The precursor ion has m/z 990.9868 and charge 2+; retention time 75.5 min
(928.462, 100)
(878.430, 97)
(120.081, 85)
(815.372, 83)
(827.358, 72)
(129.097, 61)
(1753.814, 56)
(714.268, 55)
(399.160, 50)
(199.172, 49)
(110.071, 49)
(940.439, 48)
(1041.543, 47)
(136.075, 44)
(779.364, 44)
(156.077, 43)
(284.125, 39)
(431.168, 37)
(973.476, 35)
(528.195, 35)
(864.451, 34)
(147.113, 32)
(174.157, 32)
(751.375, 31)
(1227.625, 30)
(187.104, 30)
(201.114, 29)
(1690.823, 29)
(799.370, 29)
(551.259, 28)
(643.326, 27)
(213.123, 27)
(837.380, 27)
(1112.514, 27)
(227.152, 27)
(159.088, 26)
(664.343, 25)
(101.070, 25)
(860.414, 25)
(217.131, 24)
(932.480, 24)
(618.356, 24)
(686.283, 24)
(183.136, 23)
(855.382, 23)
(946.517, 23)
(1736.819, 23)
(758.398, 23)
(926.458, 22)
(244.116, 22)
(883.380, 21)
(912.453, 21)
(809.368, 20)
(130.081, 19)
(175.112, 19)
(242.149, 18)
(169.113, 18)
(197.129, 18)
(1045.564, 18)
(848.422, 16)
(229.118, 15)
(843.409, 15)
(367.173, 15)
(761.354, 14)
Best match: LIPGEDEWILGDLVM(+15.99)QH (confidence 90%)
Precursor error: -3.6 ppm; Matched intensity: 30%; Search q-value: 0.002; Neutral mass: 1979.959 Da
Peak labels:
y8: 928.46
y7: 815.37
imm. H: 110.07
b8: 940.44
y9: 1041.54
y1: 156.08
int(PGE): 284.13
y3: 431.17
int(PGEDE): 528.20
y7-CH4SO: 751.38
y10: 1227.63
y5: 643.33
imm. Q: 101.07
y15-H2O: 1736.82
a8: 912.45
y3-CH4SO: 367.17

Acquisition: Enzymatic digestion was performed using trypsin.